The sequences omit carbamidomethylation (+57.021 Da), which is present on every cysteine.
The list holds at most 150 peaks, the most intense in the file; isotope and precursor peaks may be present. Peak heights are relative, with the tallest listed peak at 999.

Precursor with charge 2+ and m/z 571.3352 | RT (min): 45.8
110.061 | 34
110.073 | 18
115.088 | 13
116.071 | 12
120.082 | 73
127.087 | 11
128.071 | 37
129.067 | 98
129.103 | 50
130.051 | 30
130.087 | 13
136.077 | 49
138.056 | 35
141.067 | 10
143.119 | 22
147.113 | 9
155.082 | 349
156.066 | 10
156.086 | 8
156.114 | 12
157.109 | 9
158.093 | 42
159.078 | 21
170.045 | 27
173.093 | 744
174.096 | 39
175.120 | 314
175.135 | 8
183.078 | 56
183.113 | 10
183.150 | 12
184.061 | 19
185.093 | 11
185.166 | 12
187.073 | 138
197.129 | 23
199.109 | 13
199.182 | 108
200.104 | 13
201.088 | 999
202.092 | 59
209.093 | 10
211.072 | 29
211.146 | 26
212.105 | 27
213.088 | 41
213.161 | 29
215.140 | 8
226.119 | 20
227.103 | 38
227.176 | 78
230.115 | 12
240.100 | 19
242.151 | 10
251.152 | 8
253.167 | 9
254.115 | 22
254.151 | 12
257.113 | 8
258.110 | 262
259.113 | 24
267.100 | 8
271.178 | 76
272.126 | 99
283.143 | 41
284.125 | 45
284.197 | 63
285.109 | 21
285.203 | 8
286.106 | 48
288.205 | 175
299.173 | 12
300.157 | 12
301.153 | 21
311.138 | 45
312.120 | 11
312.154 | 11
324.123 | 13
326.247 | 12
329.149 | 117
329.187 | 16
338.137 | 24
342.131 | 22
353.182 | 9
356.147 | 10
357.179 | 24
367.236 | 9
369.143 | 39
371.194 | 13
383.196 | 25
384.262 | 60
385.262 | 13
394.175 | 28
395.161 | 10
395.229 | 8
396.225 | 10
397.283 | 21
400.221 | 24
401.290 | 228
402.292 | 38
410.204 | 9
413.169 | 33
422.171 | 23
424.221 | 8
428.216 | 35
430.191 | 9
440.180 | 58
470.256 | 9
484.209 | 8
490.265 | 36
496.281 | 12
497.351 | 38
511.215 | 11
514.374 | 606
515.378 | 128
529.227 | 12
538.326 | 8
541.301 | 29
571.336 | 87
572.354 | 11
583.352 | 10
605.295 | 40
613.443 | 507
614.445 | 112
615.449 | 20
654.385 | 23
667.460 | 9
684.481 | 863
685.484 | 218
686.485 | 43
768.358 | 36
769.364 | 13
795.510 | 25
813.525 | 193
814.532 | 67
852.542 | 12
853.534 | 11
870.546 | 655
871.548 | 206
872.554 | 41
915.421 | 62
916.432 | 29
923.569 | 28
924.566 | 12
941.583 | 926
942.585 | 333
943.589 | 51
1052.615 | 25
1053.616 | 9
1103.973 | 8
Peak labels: y1+ at 175.120 | y2+ at 288.205 | y3+ at 401.290 | y4+ at 514.374 | y5+ at 613.443 | y6+ at 684.481 | y7+ at 813.525 | y8+ at 870.546 | y9+ at 941.583 | b2+ at 201.088 | b3+ at 272.126 | b4+ at 329.149 | b6+ at 529.227 | y1-H2O+ at 157.109 | y1-NH3+ at 158.093 | y2-NH3+ at 271.178 | y3-NH3+ at 384.262 | y4-NH3+ at 497.351 | y6-NH3+ at 667.460 | y7-H2O+ at 795.510 | y8-H2O+ at 852.542 | y9-H2O+ at 923.569 | y10-H2O+ at 1052.615 | b2-H2O+ at 183.078 | b3-H2O+ at 254.115 | b4-H2O+ at 311.138 | b5-H2O+ at 440.180 | b6-H2O+ at 511.215 | a2+ at 173.093 | a4+ at 301.153 | parent++ at 571.336 | int. AG at 129.067 | int. GE-CO at 159.078 | int. VL-CO at 185.166 | int. GE at 187.073 | int. LL-CO at 199.182 | int. VL at 213.161 | int. LL at 227.176 | int. EAG-H2O at 240.100 | int. EAG at 258.110 | int. AVL at 284.197 | int. EAV at 300.157 | int. VLL at 326.247 | int. GEAV at 357.179 | int. AVLL at 397.283 | a2+ M+1 at 174.096 | b2+ M+1 at 202.092 | int. EAG M+1 at 259.113 | int. AVL M+1 at 285.203 | y3+ M+1 at 402.292 | y4+ M+1 at 515.378 | y5+ M+1 at 614.445 | y5+ M+2 at 615.449 | y6+ M+1 at 685.484 | y6+ M+2 at 686.485 | y7+ M+1 at 814.532 | y8+ M+1 at 871.548 | y8+ M+2 at 872.554 | y9-H2O+ M+1 at 924.566 | y9+ M+1 at 942.585 | y9+ M+2 at 943.589 | y10-H2O+ M+1 at 1053.616
Possible identities:
1) AEAGEAVLLLR | 0.99
PTMs: none; Calculated mass: 1140.6503 Da; Mass error: +4.9 ppm; Matched intensity: 81%; Bonds covered: 9 of 10; Protein's organism: Homo sapiens; Precursor neutral mass: 1140.656 Da; Residues whose order the peaks leave open: A1-E2

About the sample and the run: This sample is of Homo sapiens origin. Fragmentation was carried out by HCD.